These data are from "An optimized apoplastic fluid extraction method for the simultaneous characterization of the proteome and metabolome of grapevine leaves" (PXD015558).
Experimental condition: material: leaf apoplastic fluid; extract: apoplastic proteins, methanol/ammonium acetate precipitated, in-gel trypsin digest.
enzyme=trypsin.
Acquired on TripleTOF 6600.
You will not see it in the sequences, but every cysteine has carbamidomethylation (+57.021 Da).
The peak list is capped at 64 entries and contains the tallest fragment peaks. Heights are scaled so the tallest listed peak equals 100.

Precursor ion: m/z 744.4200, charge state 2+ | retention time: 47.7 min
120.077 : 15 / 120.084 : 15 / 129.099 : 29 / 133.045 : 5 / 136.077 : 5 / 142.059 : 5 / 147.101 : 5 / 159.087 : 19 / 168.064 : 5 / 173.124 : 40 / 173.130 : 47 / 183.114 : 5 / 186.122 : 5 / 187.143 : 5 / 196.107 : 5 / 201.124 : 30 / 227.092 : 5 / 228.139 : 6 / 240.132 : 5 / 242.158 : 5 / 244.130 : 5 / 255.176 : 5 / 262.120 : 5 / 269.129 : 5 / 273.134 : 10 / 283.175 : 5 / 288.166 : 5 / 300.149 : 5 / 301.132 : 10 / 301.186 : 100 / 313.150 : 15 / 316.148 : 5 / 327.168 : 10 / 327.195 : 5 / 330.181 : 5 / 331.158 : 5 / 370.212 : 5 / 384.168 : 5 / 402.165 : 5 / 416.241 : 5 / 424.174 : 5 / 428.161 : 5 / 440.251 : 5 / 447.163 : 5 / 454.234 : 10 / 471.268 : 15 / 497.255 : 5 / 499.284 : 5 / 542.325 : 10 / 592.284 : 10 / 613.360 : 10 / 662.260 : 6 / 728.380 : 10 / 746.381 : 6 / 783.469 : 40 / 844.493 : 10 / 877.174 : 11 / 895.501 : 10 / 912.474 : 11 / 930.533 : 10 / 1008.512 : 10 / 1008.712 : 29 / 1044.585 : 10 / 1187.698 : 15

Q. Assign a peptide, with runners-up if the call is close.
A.
* SISGVNFGLAAGLPGK (confident, 99%)

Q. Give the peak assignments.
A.
* 129.099 = y1-H2O
* 173.130 = a2
* 183.114 = b2-H2O
* 186.122 = y2-H2O
* 201.124 = b2
* 244.130 = internal SGV
* 283.175 = y3-H2O
* 301.186 = y3
* 327.168 = b4-H2O
* 542.325 = y6
* 613.360 = y7
* 783.469 = y9
* 930.533 = y10
* 1044.585 = y11